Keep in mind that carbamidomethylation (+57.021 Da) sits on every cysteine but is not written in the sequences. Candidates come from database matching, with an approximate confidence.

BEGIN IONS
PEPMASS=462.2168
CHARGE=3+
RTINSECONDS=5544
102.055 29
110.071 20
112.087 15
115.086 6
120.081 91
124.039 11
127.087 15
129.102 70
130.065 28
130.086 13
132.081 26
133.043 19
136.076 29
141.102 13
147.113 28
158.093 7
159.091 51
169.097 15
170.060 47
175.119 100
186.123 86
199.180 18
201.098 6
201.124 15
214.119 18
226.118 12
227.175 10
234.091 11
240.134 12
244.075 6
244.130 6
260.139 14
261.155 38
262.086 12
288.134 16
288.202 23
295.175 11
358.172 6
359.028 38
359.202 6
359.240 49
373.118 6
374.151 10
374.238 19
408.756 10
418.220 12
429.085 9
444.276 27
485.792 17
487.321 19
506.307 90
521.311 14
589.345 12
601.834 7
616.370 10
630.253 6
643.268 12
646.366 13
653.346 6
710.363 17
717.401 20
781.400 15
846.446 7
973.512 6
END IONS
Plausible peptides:
  NVCTEAGM[Oxidation]FAIR - almost certain
Modifications: oxidation on M8
Molecular formula: C57H93N17O19S2
Monoisotopic mass: 1383.6275 Da
Precursor mass error: +0.8 ppm
Explained intensity: 45%
Fragment assignments: 102.055 E immonium, 112.087 R-17 immonium, 120.081 F immonium, 133.043 C(cam) immonium, 158.093 y1-17, 175.119 y1, 186.123 a2, 214.119 b2, 288.202 y2, 359.240 y3, 374.151 b3, 506.307 y4, 589.345 y5-64, 646.366 y6-64, 653.346 y5, 710.363 y6, 717.401 y7-64, 781.400 y7, 846.446 y8-64

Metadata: The specimen is from Homo sapiens. Recorded for this sample: strain: primary erythroid progenitor (CFU-E) cells; material: whole cell lysate; clinical group: healthy donor; treatment: unstimulated, growth factor deprived; method: label-free LC-MS/MS, Q Exactive. Protease: trypsin. Fragment ions were generated by HCD.